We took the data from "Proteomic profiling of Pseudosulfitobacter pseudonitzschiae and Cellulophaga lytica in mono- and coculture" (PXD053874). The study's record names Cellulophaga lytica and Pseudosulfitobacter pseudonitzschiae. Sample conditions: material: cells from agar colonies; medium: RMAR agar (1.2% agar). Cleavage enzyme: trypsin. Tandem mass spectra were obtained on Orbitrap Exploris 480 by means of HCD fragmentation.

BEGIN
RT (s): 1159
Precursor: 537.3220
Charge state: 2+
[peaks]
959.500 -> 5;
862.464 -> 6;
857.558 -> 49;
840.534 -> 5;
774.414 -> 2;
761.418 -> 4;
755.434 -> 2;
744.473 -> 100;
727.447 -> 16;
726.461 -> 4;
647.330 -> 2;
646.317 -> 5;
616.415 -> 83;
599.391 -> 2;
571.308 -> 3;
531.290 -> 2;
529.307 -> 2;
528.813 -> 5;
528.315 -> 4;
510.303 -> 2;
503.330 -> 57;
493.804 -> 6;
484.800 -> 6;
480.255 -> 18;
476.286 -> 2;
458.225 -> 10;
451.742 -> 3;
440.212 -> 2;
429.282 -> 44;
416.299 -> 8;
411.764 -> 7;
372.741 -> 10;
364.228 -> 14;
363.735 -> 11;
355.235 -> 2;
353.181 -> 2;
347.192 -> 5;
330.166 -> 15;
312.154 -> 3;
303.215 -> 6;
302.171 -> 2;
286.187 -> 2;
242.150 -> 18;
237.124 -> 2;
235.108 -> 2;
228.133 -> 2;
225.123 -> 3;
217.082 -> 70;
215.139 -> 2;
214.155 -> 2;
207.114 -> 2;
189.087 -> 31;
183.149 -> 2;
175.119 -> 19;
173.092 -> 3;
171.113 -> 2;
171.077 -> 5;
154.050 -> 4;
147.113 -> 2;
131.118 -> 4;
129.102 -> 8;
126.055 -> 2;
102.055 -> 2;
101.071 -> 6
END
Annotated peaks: 175.119 = y1 +R | 303.215 = y2 +K | 416.299 = y3 +I | 503.330 = y4 +S | 616.415 = y5 +L | 744.473 = y6 +Q | 372.741 = y6(2+) | 857.558 = y7 +I | 429.282 = y7(2+) | 493.804 = y8(2+) +E | 217.082 = b2 +SE | 330.166 = b3 +I | 458.225 = b4 +Q | 571.308 = b5 +L | 286.187 = y2-17 | 599.391 = y5-17 | 726.461 = y6-18 | 727.447 = y6-17 | 363.735 = y6-18(2+) | 364.228 = y6-17(2+) | 840.534 = y7-17 | 484.800 = y8-18(2+) | 312.154 = b3-18 | 440.212 = b4-18 | 189.087 = a2 | 302.171 = a3 | 528.315 = parent-18(2+) | 214.155 = int(IQ-28) | 242.150 = int(IQ) | 355.235 = int(IQL) | 101.071 = Imm-Q | 102.055 = Imm-E | 528.813 = parent-18(2+) 13C
Proposed sequence: SEIQLSIKR, probability 0.99
Modified residues: none | Elemental formula: C46H84N14O15 | Mass error: +5.0 ppm | Matched intensity: 85% | Backbone bonds with an ion: 8 of 8 | From protein: Small ribosomal subunit protein uS13 (rpsM, F0RF15) | Protein positions: 71-79 | Taxon: Cellulophaga lytica | Observed mass: 1072.629 Da | Order not fixed by the main ion series: none